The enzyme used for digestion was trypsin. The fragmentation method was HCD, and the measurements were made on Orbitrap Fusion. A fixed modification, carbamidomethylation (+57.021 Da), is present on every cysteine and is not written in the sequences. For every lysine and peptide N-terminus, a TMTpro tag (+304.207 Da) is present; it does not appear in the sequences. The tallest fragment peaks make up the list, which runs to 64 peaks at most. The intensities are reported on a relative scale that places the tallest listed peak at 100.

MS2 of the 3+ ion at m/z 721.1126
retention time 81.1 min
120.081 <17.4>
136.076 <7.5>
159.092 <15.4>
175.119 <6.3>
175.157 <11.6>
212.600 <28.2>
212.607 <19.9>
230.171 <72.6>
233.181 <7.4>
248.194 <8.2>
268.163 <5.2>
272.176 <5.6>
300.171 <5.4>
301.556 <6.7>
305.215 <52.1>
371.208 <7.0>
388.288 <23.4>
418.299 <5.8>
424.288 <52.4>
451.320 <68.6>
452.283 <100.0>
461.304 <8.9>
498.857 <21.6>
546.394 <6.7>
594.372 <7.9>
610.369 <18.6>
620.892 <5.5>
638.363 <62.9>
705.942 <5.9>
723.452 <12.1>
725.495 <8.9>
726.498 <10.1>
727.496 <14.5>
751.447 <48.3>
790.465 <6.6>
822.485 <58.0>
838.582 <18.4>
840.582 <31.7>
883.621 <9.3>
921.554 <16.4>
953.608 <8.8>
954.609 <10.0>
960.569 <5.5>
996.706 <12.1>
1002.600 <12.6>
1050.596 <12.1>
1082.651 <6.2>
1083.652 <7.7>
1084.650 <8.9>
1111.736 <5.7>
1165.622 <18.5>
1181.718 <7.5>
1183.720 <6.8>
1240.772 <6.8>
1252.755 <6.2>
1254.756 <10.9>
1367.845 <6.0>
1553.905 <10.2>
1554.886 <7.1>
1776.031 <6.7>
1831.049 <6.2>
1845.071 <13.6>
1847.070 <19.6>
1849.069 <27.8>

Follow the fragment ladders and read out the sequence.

In neutral form, the 3+ precursor at m/z 721.1126 has a mass of 2160.316 Da.

The y ions, taken from the C-terminus, build up from water plus a proton (19.018):
y1 451.320: +432.302 = K(+304.21)
y2 883.621: +432.301 = K(+304.21)
y3 996.706: +113.085 = L/I
y4 1111.736: +115.030 = D
y5 1240.772: +129.036 = E
From the end of the y ladder to the whole peptide (MH+): 920.55 = a gap (residues unknown)

Reading from the N-terminal end, the b series starts at a proton (1.007):
b1 452.283: +451.276 = F with the terminal +304.21
b2 638.363: +186.080 = W
b3 751.447: +113.084 = L/I
b4 822.485: +71.038 = A
b5 921.554: +99.069 = V
b6 1050.596: +129.042 = E
b7 1165.622: +115.026 = D
Remainder from the last b ion to MH+ minus water: 977.69 = a gap (residues unknown)

Result: FWLAVEDLKK, 2160.313 Da (calculated). The mass differences alone cannot distinguish L from I.

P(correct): 99%
Identified fragments: {"120.081": "immonium F", "159.092": "immonium W", "272.176": "int WL-CO", "300.171": "int WL", "305.215": "cleaved tag", "371.208": "int WLA", "424.288": "a1", "451.320": "y1", "452.283": "b1", "498.857": "y3²⁺", "546.394": "int LK", "610.369": "a2", "620.892": "y5²⁺", "638.363": "b2", "705.942": "y7²⁺", "723.452": "a3", "751.447": "b3", "790.465": "int EDLK", "822.485": "b4", "883.621": "y2", "921.554": "b5", "996.706": "y3", "1050.596": "b6", "1111.736": "y4", "1165.622": "b7", "1240.772": "y5"}